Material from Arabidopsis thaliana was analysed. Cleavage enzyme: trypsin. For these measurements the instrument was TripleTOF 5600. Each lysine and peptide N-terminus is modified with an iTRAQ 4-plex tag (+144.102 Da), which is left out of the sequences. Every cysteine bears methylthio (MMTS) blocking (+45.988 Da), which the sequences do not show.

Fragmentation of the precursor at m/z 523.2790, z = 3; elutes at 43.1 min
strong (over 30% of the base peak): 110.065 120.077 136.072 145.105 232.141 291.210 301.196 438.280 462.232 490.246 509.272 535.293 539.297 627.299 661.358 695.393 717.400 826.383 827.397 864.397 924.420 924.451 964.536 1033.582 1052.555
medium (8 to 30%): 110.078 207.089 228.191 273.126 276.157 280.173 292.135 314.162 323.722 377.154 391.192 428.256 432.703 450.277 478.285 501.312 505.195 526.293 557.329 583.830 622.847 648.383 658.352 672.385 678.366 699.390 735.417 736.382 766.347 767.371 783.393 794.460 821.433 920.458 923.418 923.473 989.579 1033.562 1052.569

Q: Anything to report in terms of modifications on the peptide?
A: The answer is no.

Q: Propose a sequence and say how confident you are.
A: SFVGISFEEHK
Conf.: 0.99

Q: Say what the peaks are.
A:
232.141 → b1
291.210 → y1
450.277 → a3
478.285 → b3
535.293 → b4
539.297 → y3-H2O
648.383 → b5
717.400 → b6-H2O
735.417 → b6
920.458 → y6
1033.562 → y7